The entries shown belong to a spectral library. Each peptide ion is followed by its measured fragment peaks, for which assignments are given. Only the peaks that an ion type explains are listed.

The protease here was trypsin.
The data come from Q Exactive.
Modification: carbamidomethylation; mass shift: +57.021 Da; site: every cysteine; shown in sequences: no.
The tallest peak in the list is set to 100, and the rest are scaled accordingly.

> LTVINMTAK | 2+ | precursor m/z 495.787
-----
	104.053 9 (immonium M)
	129.102 95 (y1-H2O+)
	130.086 49 (y1-NH3+)
	147.113 77 (y1+)
	187.145 100 (a2+)
	197.129 57 (b2-H2O+)
	201.124 28 (y2-NH3+)
	215.139 41 (b2+)
	218.151 45 (y2+)
	296.196 24 (b3-H2O+)
	319.198 54 (y3+)
	327.202 46 (int VIN)
	450.240 38 (y4+)
	547.252 9 (y5-NH3+)
	564.284 79 (y5+)
	677.367 89 (y6+)
	776.436 60 (y7+)
-----
Estimated probability: 99%